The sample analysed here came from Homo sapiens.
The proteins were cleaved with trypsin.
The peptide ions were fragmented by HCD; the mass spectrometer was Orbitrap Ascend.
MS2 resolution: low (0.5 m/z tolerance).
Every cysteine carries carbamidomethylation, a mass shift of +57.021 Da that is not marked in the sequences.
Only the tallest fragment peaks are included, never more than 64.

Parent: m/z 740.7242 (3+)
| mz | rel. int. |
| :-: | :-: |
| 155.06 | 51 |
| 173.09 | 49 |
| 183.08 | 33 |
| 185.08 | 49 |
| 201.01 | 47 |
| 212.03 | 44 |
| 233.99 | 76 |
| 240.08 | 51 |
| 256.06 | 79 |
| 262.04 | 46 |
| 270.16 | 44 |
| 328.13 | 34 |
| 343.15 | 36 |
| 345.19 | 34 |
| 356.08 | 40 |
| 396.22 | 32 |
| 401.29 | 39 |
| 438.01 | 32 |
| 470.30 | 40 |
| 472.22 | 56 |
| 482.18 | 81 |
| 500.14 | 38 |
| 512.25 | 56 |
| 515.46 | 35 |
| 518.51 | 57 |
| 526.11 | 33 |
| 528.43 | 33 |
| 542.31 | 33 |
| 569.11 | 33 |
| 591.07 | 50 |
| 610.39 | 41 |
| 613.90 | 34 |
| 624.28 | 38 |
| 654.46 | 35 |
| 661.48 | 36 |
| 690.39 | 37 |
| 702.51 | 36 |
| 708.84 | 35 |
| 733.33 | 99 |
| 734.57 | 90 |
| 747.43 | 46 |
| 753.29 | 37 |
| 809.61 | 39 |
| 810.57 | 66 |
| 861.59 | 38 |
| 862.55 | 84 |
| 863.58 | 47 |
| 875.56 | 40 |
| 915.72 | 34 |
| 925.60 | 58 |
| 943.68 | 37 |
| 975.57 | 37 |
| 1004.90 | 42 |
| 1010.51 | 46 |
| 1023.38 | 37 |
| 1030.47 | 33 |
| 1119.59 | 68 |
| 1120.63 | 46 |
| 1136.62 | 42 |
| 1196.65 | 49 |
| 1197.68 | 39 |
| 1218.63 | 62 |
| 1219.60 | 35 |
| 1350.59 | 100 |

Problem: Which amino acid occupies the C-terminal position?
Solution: Lysine, symbol K.

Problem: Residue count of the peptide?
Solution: Peptide length = 20 residues.

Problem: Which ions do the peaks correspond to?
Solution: 155.06 is y1 +K(+8.01), 270.16 is y2 +D, 482.18 is y4 +PD, 747.43 is y6 +HQ, 1023.38 is y8 +LY, 1136.62 is y9 +I, 1350.59 is y11 +DV, 810.57 is y14²⁺ +GLV, 925.60 is y16²⁺ +TE, 1010.51 is y18²⁺ +GL, 201.01 is b2 +VT, 472.22 is b5 +GLT, 183.08 is b2-H2O, 240.08 is b3-H2O, 173.09 is a2

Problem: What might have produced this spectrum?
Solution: VTGLTEGLVDVILYHQPDDK(+8.01) (prob. 99%)

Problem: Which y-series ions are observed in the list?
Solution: y1, y2, y4, y6, y8, y9, y11, y14, y16 and y18.